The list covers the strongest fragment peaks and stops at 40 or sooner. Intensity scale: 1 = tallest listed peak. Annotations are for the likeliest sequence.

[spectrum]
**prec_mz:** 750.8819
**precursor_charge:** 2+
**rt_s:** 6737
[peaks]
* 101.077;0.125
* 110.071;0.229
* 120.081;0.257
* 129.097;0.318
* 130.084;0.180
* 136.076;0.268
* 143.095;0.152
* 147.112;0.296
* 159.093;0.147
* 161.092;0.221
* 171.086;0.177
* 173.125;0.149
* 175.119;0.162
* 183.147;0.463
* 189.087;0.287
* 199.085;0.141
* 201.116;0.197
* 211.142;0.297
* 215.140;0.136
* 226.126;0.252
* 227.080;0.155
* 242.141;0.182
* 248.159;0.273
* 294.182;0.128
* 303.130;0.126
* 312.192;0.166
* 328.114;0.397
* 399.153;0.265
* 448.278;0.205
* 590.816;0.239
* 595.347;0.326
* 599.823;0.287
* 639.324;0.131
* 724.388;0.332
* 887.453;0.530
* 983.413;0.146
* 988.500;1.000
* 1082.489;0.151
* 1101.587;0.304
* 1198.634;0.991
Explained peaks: y1 147.112, y2 248.159, y4 448.278, y5 595.347, y6 724.388, y7 887.453, y8 988.500, y9 1101.587, y10 1198.634, y10^2 599.823, b2 189.087, b3 303.130, y1-NH3 130.084, y10-H2O^2 590.816, a2 161.092, PL internal 211.142, LT internal 215.140, PLT-H2O internal 294.182, PLT internal 312.192, imm F 120.081, imm Y 136.076
Possible sequences:
* TSNPLTYEFSLTK, 99%
Theoretical neutral mass: 1499.7508 Da | Backbone bonds with an ion: 10 of 12 | Protein match: Thy-1 membrane glycoprotein (THY1, A0A8V1A569) | Measured neutral mass: 1499.749 Da

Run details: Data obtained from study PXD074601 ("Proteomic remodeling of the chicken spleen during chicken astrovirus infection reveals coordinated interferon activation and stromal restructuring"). The origin of the sample is Gallus gallus. The sample: strain: specific-pathogen-free White Leghorn; material: spleen; time: 4 days post-infection. Proteins were cut into peptides with trypsin. Data were collected on Q Exactive.